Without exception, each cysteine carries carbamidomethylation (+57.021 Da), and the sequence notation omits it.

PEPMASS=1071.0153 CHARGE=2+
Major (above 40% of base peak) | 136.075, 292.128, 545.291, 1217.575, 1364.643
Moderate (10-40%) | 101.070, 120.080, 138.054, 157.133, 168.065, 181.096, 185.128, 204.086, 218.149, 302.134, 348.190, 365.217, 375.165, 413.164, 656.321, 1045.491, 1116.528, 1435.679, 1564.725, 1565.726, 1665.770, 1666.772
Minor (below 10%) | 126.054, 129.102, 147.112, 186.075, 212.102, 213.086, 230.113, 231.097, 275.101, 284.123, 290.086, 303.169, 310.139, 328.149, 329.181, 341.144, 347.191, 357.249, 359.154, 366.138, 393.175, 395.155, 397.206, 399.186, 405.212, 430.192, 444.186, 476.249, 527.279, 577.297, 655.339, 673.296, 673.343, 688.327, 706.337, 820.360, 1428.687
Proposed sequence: ALYQTEAFTAD(-h2o)FQQPTEAK
Confidence in the match: 85%
Modifications: dehydration on D11 | Monoisotopic mass: 2140.0113 Da | Precursor mass error: +2.2 ppm | Source protein: Serine protease inhibitor A3K (Serpina3k, P07759) | Location: 158-176 | Measured neutral mass: 2140.016 Da | Order taken from the database: A1-L2, D11-Q13, P15-T16
Peak identities: {"545.29": "y5", "136.08": "immonium Y", "1217.58": "y11", "292.13": "int(YQ)", "1364.64": "y12", "1435.68": "y13", "1116.53": "y10", "1045.49": "y9", "1666.77": "y15 M+1", "1665.77": "y15", "1565.73": "y14 M+1", "185.13": "b2", "157.13": "a2", "1564.73": "y14", "656.32": "y6-NH3", "218.15": "y2", "348.19": "b3", "375.17": "int(YQT-H2O)", "302.13": "int(TEA)", "120.08": "immonium F", "101.07": "immonium Q", "230.11": "int(QT)", "393.18": "int(YQT)", "147.11": "y1", "129.10": "y1-H2O", "212.10": "int(QT-H2O)", "399.19": "int(PTEA)", "527.28": "y5-H2O", "444.19": "int(AD(-h2o)FQ)", "655.34": "y6-H2O", "213.09": "int(TE-H2O)", "673.34": "y6", "577.30": "b5", "310.14": "int(PTE-H2O)", "284.12": "int(TEA-H2O)", "329.18": "y3-H2O", "341.14": "int(QTE-H2O)", "706.34": "b6", "476.25": "b4", "405.21": "int(LYQ)", "688.33": "b6-H2O", "231.10": "int(TE)", "430.19": "int(QTEA)", "328.15": "int(PTE)", "347.19": "y3", "359.15": "int(QTE)"}

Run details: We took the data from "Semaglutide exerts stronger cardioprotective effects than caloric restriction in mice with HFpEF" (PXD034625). The biological material was derived from Mus musculus. Conditions of this sample: material: blood plasma. The digest was prepared with trypsin. Peptides were fragmented with HCD.